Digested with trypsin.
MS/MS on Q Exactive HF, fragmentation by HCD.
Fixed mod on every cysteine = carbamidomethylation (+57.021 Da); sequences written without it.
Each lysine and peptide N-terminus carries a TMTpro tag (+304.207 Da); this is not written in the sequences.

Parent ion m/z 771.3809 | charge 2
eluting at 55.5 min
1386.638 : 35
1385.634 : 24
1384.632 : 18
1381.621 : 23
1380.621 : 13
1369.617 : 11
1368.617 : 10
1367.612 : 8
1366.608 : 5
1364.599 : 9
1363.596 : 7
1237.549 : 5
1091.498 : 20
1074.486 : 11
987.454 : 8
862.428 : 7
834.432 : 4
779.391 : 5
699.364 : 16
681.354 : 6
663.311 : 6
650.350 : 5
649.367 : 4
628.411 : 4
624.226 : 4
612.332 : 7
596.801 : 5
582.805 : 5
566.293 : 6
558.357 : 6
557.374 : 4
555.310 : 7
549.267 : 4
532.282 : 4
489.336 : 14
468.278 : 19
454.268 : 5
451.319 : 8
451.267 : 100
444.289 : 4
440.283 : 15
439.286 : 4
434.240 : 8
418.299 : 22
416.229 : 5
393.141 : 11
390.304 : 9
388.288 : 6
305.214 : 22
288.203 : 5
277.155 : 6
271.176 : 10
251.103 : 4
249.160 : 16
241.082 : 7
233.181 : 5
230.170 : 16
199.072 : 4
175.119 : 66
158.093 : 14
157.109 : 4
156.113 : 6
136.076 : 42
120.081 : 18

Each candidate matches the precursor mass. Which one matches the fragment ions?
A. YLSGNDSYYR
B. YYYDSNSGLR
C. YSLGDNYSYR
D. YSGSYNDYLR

D, i.e. YSGSYNDYLR. How many b and y ions match? 3 for A, 4 for B, 5 for C and 12 for D.

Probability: 99%
Assignments: y1 +R = 175.119; y2 +L = 288.203; y3 +Y = 451.267; y4 +D = 566.293; y8 = 987.454; y9 +S = 1074.486; b1 +Y = 468.278; b2 +S = 555.310; b3 +G = 612.332; b4 +S = 699.364; b5 +Y = 862.428; b7 +ND = 1091.498; y1-H2O = 157.109; y1-NH3 = 158.093; y2-NH3 = 271.176; y3-NH3 = 434.240; y4-NH3 = 549.267; y5-NH3 = 663.311; b4-H2O = 681.354; a1 = 440.283; a5 = 834.432; internal YL-CO = 249.160; internal SY = 251.103; internal YL = 277.155; internal YND = 393.141; immonium Y = 136.076; tag ion = 305.214